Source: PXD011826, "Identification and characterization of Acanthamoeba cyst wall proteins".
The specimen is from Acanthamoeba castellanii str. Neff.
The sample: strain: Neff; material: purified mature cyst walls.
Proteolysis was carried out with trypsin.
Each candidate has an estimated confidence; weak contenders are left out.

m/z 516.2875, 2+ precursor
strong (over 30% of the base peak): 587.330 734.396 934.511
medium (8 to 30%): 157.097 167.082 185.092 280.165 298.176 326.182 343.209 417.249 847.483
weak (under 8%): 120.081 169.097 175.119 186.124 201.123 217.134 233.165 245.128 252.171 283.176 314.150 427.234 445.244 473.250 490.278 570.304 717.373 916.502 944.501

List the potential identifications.
PSLFPFPAR (confidence 0.99)

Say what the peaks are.
  120.08 Imm-F
  157.10 a2
  167.08 b2-18
  169.10 int PA
  175.12 y1
  185.09 b2
  201.12 int SL
  217.13 int FP-28
  245.13 int FP
  280.17 b3-18
  298.18 b3
  326.18 y3-17
  343.21 y3
  417.25 a4
  427.23 b4-18
  445.24 b4
  473.25 y4-17
  490.28 y4
  570.30 y5-17
  587.33 y5
  717.37 y6-17
  734.40 y6
  847.48 y7
  916.50 y8-18
  934.51 y8

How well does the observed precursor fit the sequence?
By calculation the m/z is 516.2873, which means an error of +0.4 ppm.

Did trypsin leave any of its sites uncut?
Count: 0.

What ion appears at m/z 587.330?
Peak m/z 587.330 -> y5: the last 5 residues (PFPAR), charge 1+.